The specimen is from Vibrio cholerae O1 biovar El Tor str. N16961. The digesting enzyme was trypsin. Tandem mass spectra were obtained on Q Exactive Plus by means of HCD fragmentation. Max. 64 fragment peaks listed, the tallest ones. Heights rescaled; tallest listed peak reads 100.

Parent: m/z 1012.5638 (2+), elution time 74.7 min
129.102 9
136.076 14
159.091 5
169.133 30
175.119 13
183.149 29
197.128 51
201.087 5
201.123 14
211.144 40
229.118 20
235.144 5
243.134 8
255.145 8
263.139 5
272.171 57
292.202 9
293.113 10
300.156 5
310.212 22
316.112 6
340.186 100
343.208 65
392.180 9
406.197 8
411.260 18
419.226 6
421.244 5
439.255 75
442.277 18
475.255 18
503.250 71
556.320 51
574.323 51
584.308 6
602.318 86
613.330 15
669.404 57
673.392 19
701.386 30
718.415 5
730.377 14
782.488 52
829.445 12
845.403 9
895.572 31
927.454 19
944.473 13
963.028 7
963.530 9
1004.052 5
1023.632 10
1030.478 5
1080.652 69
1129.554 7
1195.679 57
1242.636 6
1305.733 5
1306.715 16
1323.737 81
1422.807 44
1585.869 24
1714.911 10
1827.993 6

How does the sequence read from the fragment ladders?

For precursor m/z 1012.5638 and charge 2+: neutral mass 2023.113 Da.

y series, read from the C-terminus, beginning at water plus a proton (19.018):
y1 175.119: +156.101 = R
y2 272.171: +97.052 = P
y3 343.208: +71.037 = A
y4 442.277: +99.069 = V
y5 556.320: +114.043 = N
y6 669.404: +113.084 = L/I
y7 782.488: +113.084 = L/I
y8 895.572: +113.084 = L/I
y9 1023.632: +128.060 = Q
y10 1080.652: +57.020 = G
y11 1195.679: +115.027 = D
y12 1323.737: +128.058 = Q
y13 1422.807: +99.070 = V
y14 1585.869: +163.062 = Y
y15 1714.911: +129.042 = E
y16 1827.993: +113.082 = L/I
Remainder from the last y ion to MH+: 196.13 = a gap, perhaps P + V

b series, N-terminal end first, starting from the mass of a proton (1.007):
b2 197.128: +196.121 = a gap, perhaps P + V
b3 310.212: +113.084 = L/I
b4 439.255: +129.043 = E
b5 602.318: +163.063 = Y
b6 701.386: +99.068 = V
b7 829.445: +128.059 = Q
b8 944.473: +115.028 = D
b10 1129.554: +185.081 = a gap, perhaps A + N, or G + Q
b11 1242.636: +113.082 = L/I

The steps fix <gap 196.121>LEYVQDGQLLLNVAPR, where a mass stands for residues that they leave open. L is written for L/I.

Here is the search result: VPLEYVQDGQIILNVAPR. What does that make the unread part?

VP weighs 196.121, for the gap of 196.121.
The whole peptide comes to 2023.110 Da, against 2023.113 measured.

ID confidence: 99%
Labelled peaks:
- y1, 175.119
- y2, 272.171
- y3, 343.208
- y4, 442.277
- y5, 556.320
- y6, 669.404
- y7, 782.488
- y8, 895.572
- y9, 1023.632
- y10, 1080.652
- y11, 1195.679
- y12, 1323.737
- y13, 1422.807
- y14, 1585.869
- y15, 1714.911
- y16, 1827.993
- y17^2, 963.028
- b2, 197.128
- b3, 310.212
- b4, 439.255
- b5, 602.318
- b6, 701.386
- b7, 829.445
- b8, 944.473
- b10, 1129.554
- b11, 1242.636
- y2-17, 255.145
- y12-18, 1305.733
- y12-17, 1306.715
- b3-18, 292.202
- b4-18, 421.244
- b5-18, 584.308
- a2, 169.133
- a4, 411.260
- a5, 574.323
- a6, 673.392
- prec-17^2, 1004.052
- PL-28 internal, 183.149
- PL internal, 211.144
- YV-28 internal, 235.144
- LE internal, 243.134
- YV internal, 263.139
- EY internal, 293.113
- PLE internal, 340.186
- EYV internal, 392.180
- LEY internal, 406.197
- PLEY internal, 503.250
- PLEYVQ internal, 730.377
- imm. Y, 136.076
- y17^2 isotope, 963.530